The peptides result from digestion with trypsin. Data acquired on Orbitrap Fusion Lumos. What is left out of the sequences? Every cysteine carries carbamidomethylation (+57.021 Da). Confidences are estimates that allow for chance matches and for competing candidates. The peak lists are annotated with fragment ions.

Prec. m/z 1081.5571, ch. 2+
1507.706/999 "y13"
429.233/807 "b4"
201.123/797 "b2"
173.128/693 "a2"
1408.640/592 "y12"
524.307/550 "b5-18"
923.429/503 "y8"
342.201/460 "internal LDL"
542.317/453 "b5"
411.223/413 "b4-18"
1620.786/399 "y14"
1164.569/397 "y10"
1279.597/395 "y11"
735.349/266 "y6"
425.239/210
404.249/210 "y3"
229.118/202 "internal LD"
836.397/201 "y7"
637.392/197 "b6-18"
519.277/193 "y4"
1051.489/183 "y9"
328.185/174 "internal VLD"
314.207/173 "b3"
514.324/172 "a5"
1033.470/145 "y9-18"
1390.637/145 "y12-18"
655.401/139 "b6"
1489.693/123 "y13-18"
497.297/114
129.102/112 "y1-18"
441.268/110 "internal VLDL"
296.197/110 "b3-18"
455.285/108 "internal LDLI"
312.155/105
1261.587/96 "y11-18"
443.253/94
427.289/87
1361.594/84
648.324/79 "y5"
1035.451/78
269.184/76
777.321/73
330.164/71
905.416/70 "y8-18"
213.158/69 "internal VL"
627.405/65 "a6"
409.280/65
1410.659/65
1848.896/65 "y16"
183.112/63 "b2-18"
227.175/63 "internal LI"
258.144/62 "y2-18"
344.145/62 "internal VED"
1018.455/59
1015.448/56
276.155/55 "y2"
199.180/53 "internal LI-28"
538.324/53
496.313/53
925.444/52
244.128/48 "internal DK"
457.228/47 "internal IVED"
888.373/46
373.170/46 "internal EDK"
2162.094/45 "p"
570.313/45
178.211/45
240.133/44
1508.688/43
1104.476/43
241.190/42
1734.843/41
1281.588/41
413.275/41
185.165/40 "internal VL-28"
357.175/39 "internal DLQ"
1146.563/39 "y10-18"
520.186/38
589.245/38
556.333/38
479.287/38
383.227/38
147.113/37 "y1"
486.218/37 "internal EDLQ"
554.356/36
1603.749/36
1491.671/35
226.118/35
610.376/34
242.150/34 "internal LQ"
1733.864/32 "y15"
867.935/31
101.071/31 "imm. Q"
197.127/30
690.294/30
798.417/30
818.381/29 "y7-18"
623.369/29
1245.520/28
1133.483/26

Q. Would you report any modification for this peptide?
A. None.

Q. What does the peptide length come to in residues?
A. Residues: 19.

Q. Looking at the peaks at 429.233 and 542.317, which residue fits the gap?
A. The gap amounts to 113.084; the matching residue is leucine or isoleucine (L/I) at residue mass 113.084.

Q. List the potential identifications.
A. TVLDLIVEDLQSTSEDKEK (almost certain)

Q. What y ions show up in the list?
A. y1, y2, y3, y4, y5, y6, y7, y8, y9, y10, y11, y12, y13, y14, y15 and y16.